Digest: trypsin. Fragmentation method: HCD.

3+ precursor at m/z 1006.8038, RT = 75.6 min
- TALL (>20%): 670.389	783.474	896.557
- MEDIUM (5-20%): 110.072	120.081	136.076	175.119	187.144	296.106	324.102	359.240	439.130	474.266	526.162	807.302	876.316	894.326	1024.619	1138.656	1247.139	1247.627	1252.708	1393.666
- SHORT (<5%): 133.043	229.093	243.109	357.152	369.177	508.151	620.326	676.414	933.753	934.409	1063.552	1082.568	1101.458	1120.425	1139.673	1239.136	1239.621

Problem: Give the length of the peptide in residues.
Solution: 27 amino acid residues.

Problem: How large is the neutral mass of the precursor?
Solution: 3017.390 Da, the result of (m/z minus 1.00728) times 3.

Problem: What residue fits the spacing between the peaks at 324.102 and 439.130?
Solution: The step is 115.028; aspartate (D) has residue mass 115.027 and matches it.

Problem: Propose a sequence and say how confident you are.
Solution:
1. C[Carbamidomethyl]YDSPPSSPEMNNSSINNQLLPVDAIR 99%

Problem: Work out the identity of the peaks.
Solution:
175.12 → y1
359.24 → y3
474.27 → y4
670.39 → y6
783.47 → y7
896.56 → y8
1024.62 → y9
1138.66 → y10
1252.71 → y11
1247.14 → y23²⁺
324.10 → b2
439.13 → b3
526.16 → b4
807.30 → b7
894.33 → b8
1120.43 → b10
508.15 → b4-H2O
876.32 → b8-H2O
133.04 → a1
296.11 → a2
229.09 → int(NN)
243.11 → int(NQ)
357.15 → int(NNQ)
369.18 → int(SPPS)
136.08 → imm. Y

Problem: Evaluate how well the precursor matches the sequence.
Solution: Calculated m/z 1006.8026 implies an error of +1.2 ppm.